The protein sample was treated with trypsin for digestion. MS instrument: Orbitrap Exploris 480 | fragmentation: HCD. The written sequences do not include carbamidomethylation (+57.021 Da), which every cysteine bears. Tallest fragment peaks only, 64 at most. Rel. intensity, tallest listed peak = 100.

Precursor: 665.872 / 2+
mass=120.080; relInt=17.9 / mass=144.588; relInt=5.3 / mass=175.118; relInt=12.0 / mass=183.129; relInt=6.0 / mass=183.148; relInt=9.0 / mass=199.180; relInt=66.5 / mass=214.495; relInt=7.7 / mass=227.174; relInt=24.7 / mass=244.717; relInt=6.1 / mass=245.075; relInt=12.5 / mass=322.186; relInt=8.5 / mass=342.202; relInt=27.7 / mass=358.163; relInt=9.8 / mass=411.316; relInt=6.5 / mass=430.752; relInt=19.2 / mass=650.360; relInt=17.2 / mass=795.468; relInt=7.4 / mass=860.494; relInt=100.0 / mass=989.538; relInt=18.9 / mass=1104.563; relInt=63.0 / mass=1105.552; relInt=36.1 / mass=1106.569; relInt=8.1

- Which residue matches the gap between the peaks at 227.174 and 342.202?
  The spacing of 115.028 matches aspartate (D), whose residue mass is 115.027.

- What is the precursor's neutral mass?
  A neutral mass of 1329.729 Da follows from (m/z − 1.00728) × 2.

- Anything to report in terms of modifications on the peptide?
  Negative.

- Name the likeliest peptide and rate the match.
  LLDEPITNIFR
P(correct): 99%
Not ruled out: none

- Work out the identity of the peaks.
  120.080 imm(F) | 175.118 y1 | 199.180 a2 | 227.174 b2 | 245.075 internal DE | 322.186 y2 | 342.202 b3 | 430.752 y7²⁺ | 650.360 y5 | 860.494 y7 | 989.538 y8 | 1104.563 y9

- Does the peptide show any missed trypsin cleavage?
  No missed sites.

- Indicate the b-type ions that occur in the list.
  b2 and b3.